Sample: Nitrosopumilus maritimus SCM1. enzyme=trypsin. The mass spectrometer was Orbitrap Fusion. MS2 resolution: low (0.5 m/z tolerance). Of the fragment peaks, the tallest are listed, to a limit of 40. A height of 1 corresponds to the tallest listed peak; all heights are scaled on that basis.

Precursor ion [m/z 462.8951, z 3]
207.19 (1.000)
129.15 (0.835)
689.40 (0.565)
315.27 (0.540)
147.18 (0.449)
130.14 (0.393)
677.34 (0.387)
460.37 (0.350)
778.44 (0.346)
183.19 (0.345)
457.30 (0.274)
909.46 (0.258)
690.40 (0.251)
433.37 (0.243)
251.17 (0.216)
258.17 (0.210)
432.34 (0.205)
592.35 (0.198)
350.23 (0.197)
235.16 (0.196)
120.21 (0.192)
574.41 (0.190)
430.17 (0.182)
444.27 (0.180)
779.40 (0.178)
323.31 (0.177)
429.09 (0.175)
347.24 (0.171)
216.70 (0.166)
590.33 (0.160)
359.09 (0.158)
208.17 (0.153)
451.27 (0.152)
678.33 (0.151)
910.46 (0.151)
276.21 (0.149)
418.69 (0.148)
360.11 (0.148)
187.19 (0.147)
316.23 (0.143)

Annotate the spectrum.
{"147.18": "y1 +K", "276.21": "y2 +E", "347.24": "y3 +A", "590.33": "y5 +EN", "677.34": "y6 +S", "778.44": "y7 +T", "909.46": "y8 +M", "129.15": "y1-H2O", "258.17": "y2-H2O", "444.27": "y4-NH3", "323.31": "b3-H2O", "460.37": "b4-H2O", "592.35": "b5-NH3", "457.30": "prec-H2O^3", "678.33": "y6 isotope", "779.40": "y7 isotope", "910.46": "y8 isotope"}

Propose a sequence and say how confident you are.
{"QVLHMTSENAEK": "very high"}

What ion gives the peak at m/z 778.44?
At m/z 778.44 the ion is y7, which denotes the last 7 residues (TSENAEK), charge 1+.